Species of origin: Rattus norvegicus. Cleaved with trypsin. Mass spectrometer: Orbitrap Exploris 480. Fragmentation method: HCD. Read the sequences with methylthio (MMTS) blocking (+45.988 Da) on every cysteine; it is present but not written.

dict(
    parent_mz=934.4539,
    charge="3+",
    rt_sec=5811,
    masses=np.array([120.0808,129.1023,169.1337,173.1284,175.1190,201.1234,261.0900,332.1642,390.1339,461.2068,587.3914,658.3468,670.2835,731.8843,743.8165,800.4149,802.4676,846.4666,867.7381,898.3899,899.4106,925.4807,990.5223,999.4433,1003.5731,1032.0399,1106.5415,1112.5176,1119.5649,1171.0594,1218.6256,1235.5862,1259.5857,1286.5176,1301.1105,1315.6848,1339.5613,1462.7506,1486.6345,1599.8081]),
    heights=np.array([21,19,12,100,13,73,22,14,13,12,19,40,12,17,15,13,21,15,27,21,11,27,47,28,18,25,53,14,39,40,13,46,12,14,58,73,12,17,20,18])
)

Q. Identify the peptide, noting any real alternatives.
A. SIMEECGGVHIHFPVEGSGSDTVVIR (prob. 90%)

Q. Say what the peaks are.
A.
ion	m/z
imm(F)	120.08
a2	173.13
y1	175.12
b2	201.12
internal ME	261.09
b3	332.16
internal MEE	390.13
b4	461.21
y5	587.39
y13++	658.35
b12++	670.28
y14++	731.88
b13++	743.82
y15++	800.41
y8	846.47
y24+++	867.74
y17++	925.48
y10	990.52
y20++	1032.04
y21++	1106.54
y11	1119.56
y22++	1171.06
y12	1218.63
y23++	1235.59
y24++	1301.11
y13	1315.68
b12	1339.56
y14	1462.75
b13	1486.63
y15	1599.81